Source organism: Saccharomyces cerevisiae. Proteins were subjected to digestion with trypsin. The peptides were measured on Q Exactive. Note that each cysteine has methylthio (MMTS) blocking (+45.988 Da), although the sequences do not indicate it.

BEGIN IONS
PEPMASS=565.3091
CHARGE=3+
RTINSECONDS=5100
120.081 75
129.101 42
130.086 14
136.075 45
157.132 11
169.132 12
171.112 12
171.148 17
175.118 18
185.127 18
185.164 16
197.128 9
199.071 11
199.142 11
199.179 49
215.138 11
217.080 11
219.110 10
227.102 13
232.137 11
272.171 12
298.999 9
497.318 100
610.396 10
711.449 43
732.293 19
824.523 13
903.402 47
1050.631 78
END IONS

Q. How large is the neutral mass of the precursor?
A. 1692.905 Da. Working: subtract the proton mass 1.00728 from the m/z, then multiply by 3.

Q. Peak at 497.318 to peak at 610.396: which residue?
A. The match is leucine or isoleucine (L/I): gap 113.078, residue mass 113.084.

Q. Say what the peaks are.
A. 171.11 [b2] | 175.12 [y1] | 272.17 [y2] | 497.32 [y4] | 610.40 [y5] | 711.45 [y6] | 824.52 [y7] | 1050.63 [y9]

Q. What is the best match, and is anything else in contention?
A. LGSEEQPEITIPKPR [very high, 99%]

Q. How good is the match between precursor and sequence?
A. The calculated m/z comes out at 565.3088, for an error of +0.5 ppm.